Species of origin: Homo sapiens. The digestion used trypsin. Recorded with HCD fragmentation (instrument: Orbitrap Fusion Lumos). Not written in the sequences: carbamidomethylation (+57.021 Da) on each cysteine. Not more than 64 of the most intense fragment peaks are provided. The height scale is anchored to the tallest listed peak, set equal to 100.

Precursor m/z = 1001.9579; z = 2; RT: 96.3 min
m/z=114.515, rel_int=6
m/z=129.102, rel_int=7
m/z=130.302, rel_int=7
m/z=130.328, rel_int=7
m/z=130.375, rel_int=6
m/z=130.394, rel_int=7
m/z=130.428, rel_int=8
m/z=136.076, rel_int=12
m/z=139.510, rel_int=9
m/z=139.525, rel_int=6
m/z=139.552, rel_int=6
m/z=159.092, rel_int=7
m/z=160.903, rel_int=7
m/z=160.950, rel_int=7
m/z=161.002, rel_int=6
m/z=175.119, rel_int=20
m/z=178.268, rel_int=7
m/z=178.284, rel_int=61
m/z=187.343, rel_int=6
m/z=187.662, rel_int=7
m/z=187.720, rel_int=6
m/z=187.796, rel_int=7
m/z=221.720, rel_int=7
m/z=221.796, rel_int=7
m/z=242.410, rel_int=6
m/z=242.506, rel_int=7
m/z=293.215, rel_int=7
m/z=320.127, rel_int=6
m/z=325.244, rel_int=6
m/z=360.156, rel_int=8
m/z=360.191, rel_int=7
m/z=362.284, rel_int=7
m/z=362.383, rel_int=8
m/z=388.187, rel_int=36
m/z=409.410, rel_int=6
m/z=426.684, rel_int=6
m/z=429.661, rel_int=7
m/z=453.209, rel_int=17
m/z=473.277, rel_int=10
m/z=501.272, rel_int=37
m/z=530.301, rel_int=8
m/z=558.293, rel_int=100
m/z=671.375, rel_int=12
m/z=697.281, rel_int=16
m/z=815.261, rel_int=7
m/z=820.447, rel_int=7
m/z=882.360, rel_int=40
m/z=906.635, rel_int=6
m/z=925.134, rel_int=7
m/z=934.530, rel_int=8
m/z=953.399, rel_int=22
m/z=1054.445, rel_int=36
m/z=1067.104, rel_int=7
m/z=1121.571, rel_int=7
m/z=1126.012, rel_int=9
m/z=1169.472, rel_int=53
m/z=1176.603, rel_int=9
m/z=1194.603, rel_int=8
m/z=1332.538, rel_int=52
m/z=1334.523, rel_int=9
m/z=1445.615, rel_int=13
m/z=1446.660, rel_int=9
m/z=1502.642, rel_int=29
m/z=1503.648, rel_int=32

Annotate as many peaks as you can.
175.119 is y1+ +R | 453.209 is y3+ +YD | 697.281 is y5+ +ED | 882.360 is y7+ +GQ | 953.399 is y8+ +A | 1054.445 is y9+ +T | 1169.472 is y10+ +D | 1332.538 is y11+ +Y | 1445.615 is y12+ +L | 1502.642 is y13+ +G | 388.187 is b3+ +[Gln->pyro-Glu]-QYL | 501.272 is b4+ +L | 558.293 is b5+ +G | 671.375 is b6+ +L | 360.191 is a3+ | 473.277 is a4+ | 530.301 is a5+ | 136.076 is immonium Y | 1503.648 is y13+ 13C

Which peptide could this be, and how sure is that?
[Gln->pyro-Glu]-QYLLGLYDTAGQEDYDR
How sure: near certain

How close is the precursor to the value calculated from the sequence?
The calculated m/z equals 1001.9551; accordingly, the error equals +2.8 ppm.

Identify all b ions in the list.
b3, b4, b5 and b6.

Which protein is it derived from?
Rho-related GTP-binding protein RhoQ (RHOQ, P17081), residues 56 to 72.